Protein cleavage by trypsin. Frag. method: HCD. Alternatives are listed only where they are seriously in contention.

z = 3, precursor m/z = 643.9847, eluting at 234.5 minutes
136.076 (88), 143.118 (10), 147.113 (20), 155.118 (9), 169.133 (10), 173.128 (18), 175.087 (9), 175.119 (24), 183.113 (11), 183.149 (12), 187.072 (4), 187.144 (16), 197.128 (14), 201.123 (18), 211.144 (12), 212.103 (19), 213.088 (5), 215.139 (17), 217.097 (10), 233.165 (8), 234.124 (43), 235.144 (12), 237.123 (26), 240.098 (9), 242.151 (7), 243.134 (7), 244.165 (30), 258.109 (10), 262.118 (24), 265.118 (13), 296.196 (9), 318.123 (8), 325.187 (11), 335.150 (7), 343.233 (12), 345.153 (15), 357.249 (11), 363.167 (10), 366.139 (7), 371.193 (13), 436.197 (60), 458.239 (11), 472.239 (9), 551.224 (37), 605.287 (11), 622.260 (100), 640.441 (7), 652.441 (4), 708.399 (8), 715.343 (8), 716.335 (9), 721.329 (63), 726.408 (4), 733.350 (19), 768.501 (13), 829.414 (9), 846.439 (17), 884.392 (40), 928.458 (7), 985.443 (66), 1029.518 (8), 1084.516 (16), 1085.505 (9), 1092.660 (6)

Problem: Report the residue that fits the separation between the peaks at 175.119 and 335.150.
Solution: Gap: 160.031 | Match: cysteine (C) with carbamidomethylation | Residue mass: 160.031

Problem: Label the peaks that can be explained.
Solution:
- 136.076: imm Y
- 173.128: int. VT-CO
- 175.119: y(1)
- 183.113: int. VT-H2O
- 187.072: int. AD
- 187.144: int. TL-CO
- 197.128: int. TL-H2O
- 201.123: int. VT
- 215.139: int. TL
- 234.124: a(2)
- 237.123: int. TY-CO
- 240.098: int. EQ-H2O
- 242.151: int. QI
- 243.134: int. LE
- 258.109: int. EQ
- 262.118: b(2)
- 265.118: int. TY
- 318.123: y(2)-NH3
- 335.150: y(2)
- 345.153: b(3)-H2O
- 363.167: b(3)
- 371.193: int. LEQ
- 436.197: y(3)
- 458.239: b(4)-H2O
- 472.239: int. TLEQ
- 551.224: y(4)
- 605.287: b(5)
- 622.260: y(5)
- 715.343: b(6)-H2O
- 721.329: y(6)
- 733.350: b(6)
- 829.414: b(7)-NH3
- 846.439: b(7)
- 884.392: y(7)
- 985.443: y(8)
- 1029.518: b(9)-NH3
- 1084.516: y(9)

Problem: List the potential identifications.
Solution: NFTLEQIVTYVADTC(cam)R, probability 0.99

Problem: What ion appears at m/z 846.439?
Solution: m/z 846.439 = b(7); the first 7 residues (NFTLEQI), charge 1+.